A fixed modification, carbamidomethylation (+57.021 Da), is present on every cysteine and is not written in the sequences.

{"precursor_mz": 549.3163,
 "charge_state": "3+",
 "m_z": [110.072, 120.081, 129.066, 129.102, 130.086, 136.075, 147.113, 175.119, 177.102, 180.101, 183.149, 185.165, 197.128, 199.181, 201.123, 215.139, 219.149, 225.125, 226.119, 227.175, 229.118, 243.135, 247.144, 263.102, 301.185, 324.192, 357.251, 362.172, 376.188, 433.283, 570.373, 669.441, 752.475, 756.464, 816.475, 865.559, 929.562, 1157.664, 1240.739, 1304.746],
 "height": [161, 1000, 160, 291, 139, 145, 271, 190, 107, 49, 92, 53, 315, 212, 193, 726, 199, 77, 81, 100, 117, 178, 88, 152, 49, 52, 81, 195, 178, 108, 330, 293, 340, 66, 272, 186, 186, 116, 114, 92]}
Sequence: EIVFDLLM[Oxidation]VGRPIK - very strong
Theoretical neutral mass: 1644.9273 Da
Precursor mass error: -0.1 ppm
Cleavages seen: 9 of 13
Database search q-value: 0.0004
Observed mass: 1644.927 Da
Labelled peaks: Imm-F at 120.081, y1-H2O at 129.102, y1-NH3 at 130.086, y1 at 147.113, internal-LL-CO at 199.181, internal-DL-CO at 201.123, a2 at 215.139, internal-VF-CO at 219.149, b2-H2O at 225.125, internal-LL at 227.175, internal-DL at 229.118, b2 at 243.135, internal-VF at 247.144, internal-FD at 263.102, b3-H2O at 324.192, y3 at 357.251, internal-VFD at 362.172, internal-FDL at 376.188, y5 at 570.373, y6 at 669.441, y7-CH4SO at 752.475, y7 at 816.475, y8-CH4SO at 865.559, y8 at 929.562, y10 at 1157.664, y11-CH4SO at 1240.739, y11 at 1304.746

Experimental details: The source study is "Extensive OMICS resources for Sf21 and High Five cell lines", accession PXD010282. Species listed for the study: Spodoptera frugiperda and Trichoplusia ni. Conditions of this sample: strain: Sf21; material: cells; extract: tryptic peptides, high pH reversed-phase prefractionated; method: MaxQuant Andromeda peak list, HCD FTMS. Proteins were subjected to digestion with trypsin. Multiply charged fragments may be listed at their singly charged m/z, since the data were charge-deconvoluted.